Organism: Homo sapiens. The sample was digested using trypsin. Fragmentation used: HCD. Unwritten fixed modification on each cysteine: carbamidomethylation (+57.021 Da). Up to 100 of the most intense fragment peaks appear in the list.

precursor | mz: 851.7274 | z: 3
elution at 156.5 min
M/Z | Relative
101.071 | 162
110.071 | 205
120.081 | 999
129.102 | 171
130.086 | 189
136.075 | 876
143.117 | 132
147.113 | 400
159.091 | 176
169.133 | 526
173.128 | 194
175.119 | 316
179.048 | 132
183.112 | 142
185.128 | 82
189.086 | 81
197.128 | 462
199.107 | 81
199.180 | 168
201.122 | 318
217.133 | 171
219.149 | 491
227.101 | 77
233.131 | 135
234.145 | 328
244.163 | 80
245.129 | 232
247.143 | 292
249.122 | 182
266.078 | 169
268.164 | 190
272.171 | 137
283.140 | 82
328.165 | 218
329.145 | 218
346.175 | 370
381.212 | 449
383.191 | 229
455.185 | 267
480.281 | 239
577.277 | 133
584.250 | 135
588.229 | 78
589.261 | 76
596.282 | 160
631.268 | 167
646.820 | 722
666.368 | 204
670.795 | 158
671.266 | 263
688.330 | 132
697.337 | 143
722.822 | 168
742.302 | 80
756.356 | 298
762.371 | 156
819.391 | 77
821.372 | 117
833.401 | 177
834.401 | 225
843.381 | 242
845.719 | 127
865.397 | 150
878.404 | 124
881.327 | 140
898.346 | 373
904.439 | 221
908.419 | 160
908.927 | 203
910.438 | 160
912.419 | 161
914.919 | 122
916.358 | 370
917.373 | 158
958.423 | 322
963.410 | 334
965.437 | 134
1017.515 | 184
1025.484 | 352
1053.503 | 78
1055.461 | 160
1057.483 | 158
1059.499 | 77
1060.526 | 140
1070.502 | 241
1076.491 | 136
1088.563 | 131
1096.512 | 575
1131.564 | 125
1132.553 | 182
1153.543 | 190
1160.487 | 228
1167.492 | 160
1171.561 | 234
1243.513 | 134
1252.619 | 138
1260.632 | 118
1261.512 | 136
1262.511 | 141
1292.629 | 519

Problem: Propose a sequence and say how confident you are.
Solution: PGQGDSEASSPFTPVADEDSVVFSK
ID confidence: 0.99

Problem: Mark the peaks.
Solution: imm(F) (120.081), y12(2+) (646.820), y10 (1096.512), y12 (1292.629), y3 (381.212), y1 (147.113), b10-H2O (898.346), b10 (916.358), internal PFT (346.175), y9 (1025.484), y2 (234.145), b5 (455.185), b7 (671.266), y4 (480.281), internal PVAD (383.191), b12 (1160.487), internal PFT-H2O (328.165), internal PVA (268.164), y1-NH3 (130.086), y1-H2O (129.102), imm(Q) (101.071), y8 (910.438), y14-NH3(2+) (762.371), y13(2+) (697.337), b13+i (1262.511), b13 (1261.512), b13-H2O (1243.513), y13-H2O(2+) (688.330), prec-H2O(3+) (845.719), b3 (283.140), b8 (742.302), y15(2+) (819.391)